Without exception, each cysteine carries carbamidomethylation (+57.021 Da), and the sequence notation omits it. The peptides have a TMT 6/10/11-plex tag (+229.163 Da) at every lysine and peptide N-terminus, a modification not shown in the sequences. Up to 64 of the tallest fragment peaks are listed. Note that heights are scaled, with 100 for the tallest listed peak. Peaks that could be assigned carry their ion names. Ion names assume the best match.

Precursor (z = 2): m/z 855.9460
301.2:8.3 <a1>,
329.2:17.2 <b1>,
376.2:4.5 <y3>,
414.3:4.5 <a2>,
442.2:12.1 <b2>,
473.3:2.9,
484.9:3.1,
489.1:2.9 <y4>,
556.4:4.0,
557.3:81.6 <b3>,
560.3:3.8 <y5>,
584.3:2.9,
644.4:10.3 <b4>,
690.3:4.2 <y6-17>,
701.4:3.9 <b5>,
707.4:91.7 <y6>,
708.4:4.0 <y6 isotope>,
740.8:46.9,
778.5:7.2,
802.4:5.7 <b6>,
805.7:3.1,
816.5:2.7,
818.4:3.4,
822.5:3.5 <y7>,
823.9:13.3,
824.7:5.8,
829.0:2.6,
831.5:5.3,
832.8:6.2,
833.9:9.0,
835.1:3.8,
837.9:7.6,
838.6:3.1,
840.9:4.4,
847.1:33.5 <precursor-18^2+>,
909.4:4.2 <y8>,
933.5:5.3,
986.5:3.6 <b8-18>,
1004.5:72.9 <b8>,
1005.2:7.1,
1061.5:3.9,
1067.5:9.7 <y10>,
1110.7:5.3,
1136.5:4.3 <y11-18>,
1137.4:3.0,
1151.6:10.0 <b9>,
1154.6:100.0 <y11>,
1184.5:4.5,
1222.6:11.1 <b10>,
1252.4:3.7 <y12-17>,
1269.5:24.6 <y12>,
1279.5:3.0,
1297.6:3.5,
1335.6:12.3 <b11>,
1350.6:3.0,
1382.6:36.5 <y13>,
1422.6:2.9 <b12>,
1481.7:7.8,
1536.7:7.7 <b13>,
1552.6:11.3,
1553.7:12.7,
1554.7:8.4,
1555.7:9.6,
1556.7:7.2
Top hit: VIDSGTSDFALSNR [0.99]
Modifications: only the fixed ones
Formula: C70[13C]4H120N19[15N]O26
Share of listed intensity explained: 72%
Cleavages seen: 13 of 13
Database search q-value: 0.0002
From protein: Alpha-mannosidase 2x (MAN2A2, P49641)
Protein's organism: Homo sapiens
Order not shown by the fragments: none

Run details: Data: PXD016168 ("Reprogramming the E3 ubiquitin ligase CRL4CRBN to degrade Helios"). Source organism: Homo sapiens. Experimental condition: run type: fraction series; strain: Jurkat; material: cells; health: T-cell acute lymphoblastic leukemia cell line; time: 4 hours; tmt channels: vehicle (DMSO) x3, ALV1 1 µM, ALV2 1 µM; fraction: 4. Proteins were cut into peptides with trypsin. Instrument: Orbitrap Fusion Lumos, CID. Low-resolution MS/MS; allow 0.5 m/z on fragment masses.